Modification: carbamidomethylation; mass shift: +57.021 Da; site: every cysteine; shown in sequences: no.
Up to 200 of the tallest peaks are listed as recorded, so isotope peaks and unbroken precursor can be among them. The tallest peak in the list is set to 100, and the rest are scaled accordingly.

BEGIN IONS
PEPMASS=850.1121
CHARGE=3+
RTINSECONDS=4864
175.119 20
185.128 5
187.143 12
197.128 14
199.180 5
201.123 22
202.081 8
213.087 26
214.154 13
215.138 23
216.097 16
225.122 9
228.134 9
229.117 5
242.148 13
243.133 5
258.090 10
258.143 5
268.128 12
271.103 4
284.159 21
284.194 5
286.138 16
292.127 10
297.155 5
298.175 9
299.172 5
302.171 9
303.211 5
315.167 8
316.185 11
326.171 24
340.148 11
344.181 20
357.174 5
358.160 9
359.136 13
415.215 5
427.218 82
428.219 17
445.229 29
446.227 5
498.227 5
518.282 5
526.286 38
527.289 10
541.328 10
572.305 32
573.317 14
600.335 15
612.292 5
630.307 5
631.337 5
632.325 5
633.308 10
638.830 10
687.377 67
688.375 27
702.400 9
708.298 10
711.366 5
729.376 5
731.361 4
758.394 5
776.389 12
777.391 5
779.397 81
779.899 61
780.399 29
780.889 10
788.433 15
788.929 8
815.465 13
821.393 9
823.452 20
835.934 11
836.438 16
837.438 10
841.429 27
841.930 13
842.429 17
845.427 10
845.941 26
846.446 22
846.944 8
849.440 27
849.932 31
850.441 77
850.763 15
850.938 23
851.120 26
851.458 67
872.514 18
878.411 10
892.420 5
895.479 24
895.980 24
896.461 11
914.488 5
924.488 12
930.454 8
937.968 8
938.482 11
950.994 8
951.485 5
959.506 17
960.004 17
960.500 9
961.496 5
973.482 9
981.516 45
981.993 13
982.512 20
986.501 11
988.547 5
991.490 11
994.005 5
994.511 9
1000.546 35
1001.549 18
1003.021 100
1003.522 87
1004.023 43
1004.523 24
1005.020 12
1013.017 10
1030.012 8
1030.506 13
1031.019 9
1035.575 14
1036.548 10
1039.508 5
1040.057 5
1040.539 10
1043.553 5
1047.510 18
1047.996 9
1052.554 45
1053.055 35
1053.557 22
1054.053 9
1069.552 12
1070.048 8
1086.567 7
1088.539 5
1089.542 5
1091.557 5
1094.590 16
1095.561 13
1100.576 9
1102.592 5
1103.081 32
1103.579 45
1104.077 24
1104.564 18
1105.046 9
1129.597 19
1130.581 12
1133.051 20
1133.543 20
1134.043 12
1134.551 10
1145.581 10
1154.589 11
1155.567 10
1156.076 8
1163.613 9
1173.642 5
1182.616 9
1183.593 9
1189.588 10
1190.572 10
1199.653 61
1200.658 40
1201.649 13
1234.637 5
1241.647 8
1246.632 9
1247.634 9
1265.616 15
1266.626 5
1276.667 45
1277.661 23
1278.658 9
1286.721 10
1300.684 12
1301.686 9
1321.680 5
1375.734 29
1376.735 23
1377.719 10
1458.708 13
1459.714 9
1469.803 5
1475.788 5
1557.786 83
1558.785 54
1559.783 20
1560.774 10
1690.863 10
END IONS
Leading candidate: [Acetyl]-TSLTVSQVDTVVFEGQKPGTSGLR
Reliability: 99%
Molecular formula: C110H182N30O39
Calculated monoisotopic mass: 2547.3180 Da
Share of listed intensity explained: 44%
Bond coverage: 14 of 23
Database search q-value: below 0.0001
Protein: phosphoglucomutase (alpha-D-glucose-1,6-bisphosphate-dependent) (100124235, A0A7M7LMW8)
Organism: Nasonia vitripennis
Precursor neutral mass: 2547.314 Da
Peaks accounted for:
- y(1), 175.119
- int. LT-28, 187.143
- int. LT-18, 197.128
- int. SL, 201.123
- b(2)-18, 213.087
- int. LT, 215.138
- int. SQ, 216.097
- int. QV, 228.134
- int. SGL, 258.143
- int. SLT-18, 284.159
- int. VSQ-18, 297.155
- int. SLT, 302.171
- int. VSQ, 315.167
- a(3), 316.185
- b(3)-18, 326.171
- b(3), 344.181
- b(4)-18, 427.218
- b(4)-18 iso1, 428.219
- b(4), 445.229
- b(5)-18, 526.286
- b(5)-18 iso1, 527.289
- b(6), 631.337
- y(12)^2+, 638.830
- y(7), 687.377
- y(7) iso1, 688.375
- y(15)^2+, 788.433
- y(15)^2+ iso1, 788.929
- y(8), 815.465
- b(8)-17, 841.429
- b(8)-17 iso1, 842.429
- y(16)^2+, 845.941
- y(16)^2+ iso1, 846.446
- y(16)^2+ iso2, 846.944
- y(17)^2+, 895.479
- y(17)^2+ iso1, 895.980
- y(18)-17^2+, 950.994
- y(18)^2+, 959.506
- y(18)^2+ iso1, 960.004
- y(18)^2+ iso2, 960.500
- b(9), 973.482
- y(19)-18^2+, 994.005
- y(19)-17^2+, 994.511
- y(10), 1000.546
- y(10) iso1, 1001.549
- y(19)^2+, 1003.021
- y(19)^2+ iso1, 1003.522
- y(19)^2+ iso2, 1004.023
- y(19)^2+ iso3, 1004.523
- y(20)-18^2+, 1043.553
- y(20)^2+, 1052.554
- y(20)^2+ iso1, 1053.055
- y(20)^2+ iso2, 1053.557
- y(20)^2+ iso3, 1054.053
- y(21)^2+, 1103.081
- y(21)^2+ iso1, 1103.579
- y(21)^2+ iso2, 1104.077
- y(11), 1129.597
- y(12), 1276.667
- y(12) iso1, 1277.661
- y(12) iso2, 1278.658
- y(13), 1375.734
- y(13) iso1, 1376.735
- y(16), 1690.863
Likely also present: VAIGDMSGFLPCTPNGCIELIKR (3+, m/z 850.09): b(3) 284.194, y(2) 303.211, b(9) 878.411, b(10) 991.490, b(11) 1088.539, y(10) 1199.653, y(13) 1557.786

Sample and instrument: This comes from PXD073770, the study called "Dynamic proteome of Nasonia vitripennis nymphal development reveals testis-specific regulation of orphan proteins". The analysed material came from Nasonia vitripennis. The digest was prepared with trypsin. Spectra from Q Exactive HF.